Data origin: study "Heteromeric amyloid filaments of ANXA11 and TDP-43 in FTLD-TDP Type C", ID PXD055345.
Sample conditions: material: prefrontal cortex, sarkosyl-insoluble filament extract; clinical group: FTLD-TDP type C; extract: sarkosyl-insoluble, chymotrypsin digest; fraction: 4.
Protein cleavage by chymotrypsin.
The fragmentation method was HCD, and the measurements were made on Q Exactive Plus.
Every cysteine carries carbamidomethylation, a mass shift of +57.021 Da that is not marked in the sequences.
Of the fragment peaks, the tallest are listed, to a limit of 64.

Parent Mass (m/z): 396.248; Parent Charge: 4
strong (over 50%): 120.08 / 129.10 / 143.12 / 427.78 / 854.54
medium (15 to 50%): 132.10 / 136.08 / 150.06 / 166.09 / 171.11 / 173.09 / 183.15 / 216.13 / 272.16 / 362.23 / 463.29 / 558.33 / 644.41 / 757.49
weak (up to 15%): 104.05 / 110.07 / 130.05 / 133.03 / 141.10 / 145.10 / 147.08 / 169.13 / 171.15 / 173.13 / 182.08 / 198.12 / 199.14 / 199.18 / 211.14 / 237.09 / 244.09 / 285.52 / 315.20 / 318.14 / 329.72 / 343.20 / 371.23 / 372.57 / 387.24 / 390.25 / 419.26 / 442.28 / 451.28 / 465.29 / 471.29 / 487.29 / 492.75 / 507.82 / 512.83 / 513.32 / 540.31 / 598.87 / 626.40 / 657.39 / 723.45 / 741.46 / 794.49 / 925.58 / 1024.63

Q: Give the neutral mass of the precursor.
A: It is 1580.963 Da, since (m/z − 1.00728) × 4 gives that value.

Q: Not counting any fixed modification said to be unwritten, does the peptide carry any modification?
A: Modifications to report: none.

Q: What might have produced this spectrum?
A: AVSKTAVAPIERVKL
Reliability: very high, 99%

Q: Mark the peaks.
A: 132.10 (y1), 143.12 (a2), 145.10 (internal TA-CO), 171.11 (b2), 173.09 (internal TA), 183.15 (internal PI-CO), 198.12 (internal SK-H2O), 211.14 (internal PI), 216.13 (internal SK), 272.16 (internal TAV), 285.52 (y7 3+), 315.20 (internal VSK), 343.20 (internal TAVA), 419.26 (y7-NH3 2+), 427.78 (y7 2+), 442.28 (y12 3+), 463.29 (y8 2+), 471.29 (y13 3+), 487.29 (b5), 512.83 (y9 2+), 513.32 (internal ERVK), 540.31 (b6-H2O), 558.33 (b6), 598.87 (y11 2+), 626.40 (y5-H2O), 644.41 (y5), 657.39 (b7), 723.45 (internal PIERVK), 757.49 (y6), 854.54 (y7), 925.58 (y8)

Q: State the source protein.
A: ADP/ATP translocase 1 (SLC25A4, P12235), residues 20 to 34; the same sequence is also encoded elsewhere (other genes: 1).